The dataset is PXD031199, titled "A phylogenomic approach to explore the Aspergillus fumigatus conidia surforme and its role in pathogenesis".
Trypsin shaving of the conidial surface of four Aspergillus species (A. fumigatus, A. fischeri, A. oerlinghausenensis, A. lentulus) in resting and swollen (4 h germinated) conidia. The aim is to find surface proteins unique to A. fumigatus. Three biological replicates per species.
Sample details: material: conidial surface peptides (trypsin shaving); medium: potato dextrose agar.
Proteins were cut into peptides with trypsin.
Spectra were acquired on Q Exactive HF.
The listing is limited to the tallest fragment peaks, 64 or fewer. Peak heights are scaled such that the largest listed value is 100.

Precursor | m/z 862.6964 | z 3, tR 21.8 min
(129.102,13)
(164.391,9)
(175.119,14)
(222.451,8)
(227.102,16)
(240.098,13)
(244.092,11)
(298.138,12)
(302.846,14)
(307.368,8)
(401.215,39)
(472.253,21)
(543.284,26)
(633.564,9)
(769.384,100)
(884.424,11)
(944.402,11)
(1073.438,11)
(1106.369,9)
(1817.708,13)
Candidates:
1. EREQGSEQEEQDEQDPEAAPER (90%)
Precursor mass error: -2.9 ppm
Observed mass: 2585.067 Da
Cleavage: one end was not made by the enzyme
Order not fixed by the main ion series: E1-Q8, E10-Q14, P16-E17, P20-E21
Explained peaks: 175.119 y1, 227.102 PE internal, 244.092 QD internal, 298.138 PEA internal, 401.215 y3, 472.253 y4, 543.284 y5, 769.384 y7, 884.424 y8, 944.402 b8, 1073.438 b9, 1817.708 b15